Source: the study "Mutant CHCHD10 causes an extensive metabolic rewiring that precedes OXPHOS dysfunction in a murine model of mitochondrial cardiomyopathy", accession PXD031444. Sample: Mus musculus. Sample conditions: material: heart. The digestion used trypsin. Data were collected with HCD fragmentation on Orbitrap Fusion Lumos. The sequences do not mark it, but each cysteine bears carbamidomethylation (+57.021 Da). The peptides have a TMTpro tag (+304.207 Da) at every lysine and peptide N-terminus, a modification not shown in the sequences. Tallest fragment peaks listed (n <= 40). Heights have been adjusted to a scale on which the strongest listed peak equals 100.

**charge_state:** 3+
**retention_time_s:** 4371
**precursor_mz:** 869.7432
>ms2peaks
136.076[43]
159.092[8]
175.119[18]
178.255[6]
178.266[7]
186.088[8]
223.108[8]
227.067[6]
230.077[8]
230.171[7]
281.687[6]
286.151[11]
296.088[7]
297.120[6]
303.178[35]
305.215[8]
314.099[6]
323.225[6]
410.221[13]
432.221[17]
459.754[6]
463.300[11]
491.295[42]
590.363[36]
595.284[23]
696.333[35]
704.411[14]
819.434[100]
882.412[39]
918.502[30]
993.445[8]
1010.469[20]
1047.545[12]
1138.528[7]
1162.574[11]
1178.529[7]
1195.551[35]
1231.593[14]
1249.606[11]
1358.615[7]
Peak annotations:
136.076: Imm-Y
159.092: Imm-W
175.119: y1+
186.088: internal GQ
230.077: internal ND
286.151: y2-NH3+
303.178: y2+
305.215: whole tag
432.221: y3+
463.300: a1+
491.295: b1+
590.363: b2+
595.284: y4+
696.333: y5+
704.411: b3+
819.434: b4+
882.412: y6+
918.502: b5+
993.445: y7-NH3+
1010.469: y7+
1047.545: b6+
1138.528: y8+
1162.574: b7+
1178.529: y9-NH3+
1195.551: y9+
1231.593: b8-H2O+
1249.606: b8+
1358.615: y10+
Peptide call: WVNDVEDSYGQQWTYEQR (prob. 99%)
Molecular formula: C110[13C]7H164N28[15N]2O38
Calculated monoisotopic mass: 2606.1998 Da
Error: +3.0 ppm
Explained intensity: 88%
Backbone bonds with an ion: 17 of 17
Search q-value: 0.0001
Protein's organism: Mus musculus